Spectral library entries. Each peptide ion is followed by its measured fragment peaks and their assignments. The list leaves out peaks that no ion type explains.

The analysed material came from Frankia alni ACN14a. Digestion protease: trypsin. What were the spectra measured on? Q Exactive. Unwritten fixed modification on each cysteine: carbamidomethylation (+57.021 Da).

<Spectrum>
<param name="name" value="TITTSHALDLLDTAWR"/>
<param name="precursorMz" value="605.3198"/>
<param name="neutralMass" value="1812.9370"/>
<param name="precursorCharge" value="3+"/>
<mzs>159.092 175.119 187.144 201.123 209.104 215.139 225.098 229.118 296.136 344.174 361.199 427.191 432.237 461.734 533.283 648.310 655.847 699.363 712.362 761.395 800.413 874.479 940.474 989.507 1053.561 1102.590 1173.630</mzs>
<intensities>6 17 100 6 4 15 6 4 4 4 6 6 6 3 26 36 8 4 4 15 14 10 18 15 6 17 16</intensities>
<ion>"imm W" "y1" "a2" "internal LD-CO" "internal HA" "b2" "internal SH" "internal LD" "internal SHA" "y2-NH3" "y2" "internal TTSH" "y3" "b9-H2O++" "y4" "y5" "y11++" "y12++" "b7" "y6" "y14++" "y7" "b9" "y8" "b10" "y9" "y10"</ion>
</Spectrum>
How sure: very strong, 99%

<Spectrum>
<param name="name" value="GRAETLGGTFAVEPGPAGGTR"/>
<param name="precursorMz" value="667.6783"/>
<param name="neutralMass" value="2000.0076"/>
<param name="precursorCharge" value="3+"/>
<mzs>175.119 279.653 356.691 390.212 413.215 486.751 522.269 558.301 615.322 712.374 742.394 825.423 841.415 843.437 940.484 990.504 1033.548 1061.540 1289.649</mzs>
<intensities>14 10 24 6 7 8 6 8 13 100 5 14 20 17 11 8 7 23 12</intensities>
<ion>"y1" "y6++" "y8++" "y4" "b9-H2O++" "b10-H2O++" "b11-H2O++" "y6" "y7" "y8" "b8" "b9-H2O" "y9" "b9" "y10" "b10" "a11" "b11" "b13"</ion>
</Spectrum>
How sure: very strong, 99%